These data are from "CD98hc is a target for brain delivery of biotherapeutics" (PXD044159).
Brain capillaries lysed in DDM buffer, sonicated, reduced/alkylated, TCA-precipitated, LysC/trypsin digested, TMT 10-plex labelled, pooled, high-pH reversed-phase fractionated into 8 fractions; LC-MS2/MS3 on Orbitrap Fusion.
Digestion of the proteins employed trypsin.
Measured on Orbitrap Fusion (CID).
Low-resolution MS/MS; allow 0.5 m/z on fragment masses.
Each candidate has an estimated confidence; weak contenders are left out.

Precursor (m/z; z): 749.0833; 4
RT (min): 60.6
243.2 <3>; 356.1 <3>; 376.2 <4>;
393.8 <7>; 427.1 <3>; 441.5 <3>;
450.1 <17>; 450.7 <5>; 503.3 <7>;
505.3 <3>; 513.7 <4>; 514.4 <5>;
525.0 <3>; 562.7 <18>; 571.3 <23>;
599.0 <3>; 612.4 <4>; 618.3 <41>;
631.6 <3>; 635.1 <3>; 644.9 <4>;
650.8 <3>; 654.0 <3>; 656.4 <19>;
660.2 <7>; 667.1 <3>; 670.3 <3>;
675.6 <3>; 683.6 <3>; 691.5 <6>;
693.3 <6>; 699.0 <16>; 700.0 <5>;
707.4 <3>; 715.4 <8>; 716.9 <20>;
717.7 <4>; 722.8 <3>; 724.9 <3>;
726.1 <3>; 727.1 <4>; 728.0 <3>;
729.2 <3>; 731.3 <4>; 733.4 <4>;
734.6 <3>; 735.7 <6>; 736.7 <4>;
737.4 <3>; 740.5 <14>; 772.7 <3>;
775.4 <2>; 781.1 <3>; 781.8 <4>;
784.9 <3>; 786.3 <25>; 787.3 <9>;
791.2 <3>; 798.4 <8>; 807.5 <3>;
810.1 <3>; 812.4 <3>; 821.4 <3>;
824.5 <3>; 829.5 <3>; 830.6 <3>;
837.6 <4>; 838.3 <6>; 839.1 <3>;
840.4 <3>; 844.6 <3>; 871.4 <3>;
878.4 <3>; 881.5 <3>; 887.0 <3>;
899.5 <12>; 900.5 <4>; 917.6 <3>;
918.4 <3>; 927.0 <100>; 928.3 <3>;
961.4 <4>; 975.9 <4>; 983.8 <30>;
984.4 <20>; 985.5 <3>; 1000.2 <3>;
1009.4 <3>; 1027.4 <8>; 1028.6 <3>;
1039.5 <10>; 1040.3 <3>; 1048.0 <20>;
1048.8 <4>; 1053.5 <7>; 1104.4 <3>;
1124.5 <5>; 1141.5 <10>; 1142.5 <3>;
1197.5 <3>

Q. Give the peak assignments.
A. y13^2+ 716.9 | y14^2+ 798.4 | y16^2+ 927.0 | y16^3+ 618.3 | y17^2+ 983.8 | y17^3+ 656.4 | y18^2+ 1048.0 | y18^3+ 699.0 | b3 503.3 | b5 715.4 | b6 786.3 | b7 899.5 | b8 1027.4 | b9 1141.5 | b9^2+ 571.3 | b6 isotope 787.3 | b7 isotope 900.5 | b8 isotope 1028.6 | b9 isotope 1142.5

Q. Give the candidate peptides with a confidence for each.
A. (+229.16)-EGSPDALQNPC(+57.02)YIGTHGC(+57.02)DTNAAC(+57.02)R (prob. 99%)

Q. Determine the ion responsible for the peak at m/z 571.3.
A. The signal at m/z 571.3 is annotated b9^2+: the first 9 residues (EGSPDALQN), charge 2+.